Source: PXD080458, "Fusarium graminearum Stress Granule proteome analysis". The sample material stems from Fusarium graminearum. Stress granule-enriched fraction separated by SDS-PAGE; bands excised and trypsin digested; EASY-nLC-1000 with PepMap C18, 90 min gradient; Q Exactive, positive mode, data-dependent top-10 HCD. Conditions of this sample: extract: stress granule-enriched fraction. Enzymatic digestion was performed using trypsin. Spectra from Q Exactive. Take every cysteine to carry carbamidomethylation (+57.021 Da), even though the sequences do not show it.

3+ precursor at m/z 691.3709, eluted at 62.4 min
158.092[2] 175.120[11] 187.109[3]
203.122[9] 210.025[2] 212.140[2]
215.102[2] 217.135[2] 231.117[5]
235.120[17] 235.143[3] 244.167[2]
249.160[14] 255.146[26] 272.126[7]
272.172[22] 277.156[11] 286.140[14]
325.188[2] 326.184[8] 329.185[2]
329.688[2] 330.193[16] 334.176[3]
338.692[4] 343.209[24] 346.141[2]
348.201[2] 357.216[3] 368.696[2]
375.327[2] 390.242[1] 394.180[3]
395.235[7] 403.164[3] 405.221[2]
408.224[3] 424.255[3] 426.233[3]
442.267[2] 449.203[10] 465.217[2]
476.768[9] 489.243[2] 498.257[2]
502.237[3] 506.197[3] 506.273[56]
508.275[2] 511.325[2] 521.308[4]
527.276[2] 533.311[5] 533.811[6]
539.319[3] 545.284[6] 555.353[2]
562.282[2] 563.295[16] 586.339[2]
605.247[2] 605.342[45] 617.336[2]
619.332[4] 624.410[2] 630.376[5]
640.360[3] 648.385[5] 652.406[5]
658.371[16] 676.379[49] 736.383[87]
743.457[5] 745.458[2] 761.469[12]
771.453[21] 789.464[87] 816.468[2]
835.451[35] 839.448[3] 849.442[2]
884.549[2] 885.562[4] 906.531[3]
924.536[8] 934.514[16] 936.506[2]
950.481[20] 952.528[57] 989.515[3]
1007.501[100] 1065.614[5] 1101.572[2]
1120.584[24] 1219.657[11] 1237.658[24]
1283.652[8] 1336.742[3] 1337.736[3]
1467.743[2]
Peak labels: 158.092 y1-NH3; 175.120 y1; 187.109 int(DV-CO); 203.122 int(VM-CO); 215.102 int(DV); 231.117 int(VM); 235.120 b2; 249.160 int(LY-CO); 255.146 y2-NH3; 272.126 int(GDV); 272.172 y2; 277.156 int(LY); 286.140 int(LGD); 325.188 int(PLGG); 326.184 y3-NH3; 329.185 int(LGGT); 329.688 b7-H2O++; 330.193 b3-H2O; 334.176 int(YLG); 338.692 b7++; 343.209 y3; 348.201 b3; 368.696 y6++; 390.242 int(ILY); 394.180 int(MVY); 395.235 b8++; 403.164 int(GDVM); 405.221 b4; 426.233 int(PLGGT); 449.203 int(YLGD); 465.217 int(MVYA); 476.768 b9++; 489.243 y4-NH3; 506.273 y4; 533.311 b10++; 533.811 b10++ isotope; 539.319 int(PLGGTI); 545.284 b6-H2O; 563.295 b6; 605.342 y5; 619.332 b12++; 648.385 a7; 658.371 b7-H2O; 676.379 b7; 736.383 y6; 761.469 a8; 771.453 b8-H2O; 789.464 b8; 835.451 y7; 924.536 a9; 934.514 b9-H2O; 950.481 y8; 952.528 b9; 1007.501 y9; 1065.614 b10; 1120.584 y10; 1219.657 b12-H2O; 1237.658 b12; 1283.652 y11; 1336.742 b13; 1337.736 b13 isotope
Candidate: HPLGGTILYLGDVMVYAPR
Posterior probability: 99%
Molecular formula: C96H150N24O25S | Theoretical neutral mass: 2071.0925 Da | Bonds covered: 16 of 18 | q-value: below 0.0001 | Protein: Luciferase domain-containing protein (FUG_LOCUS421397, A0A4U9F4N8) | Protein's organism: Gibberella zeae | Neutral mass: 2071.091 Da | Order not shown by the fragments: H1-P2, G5-T6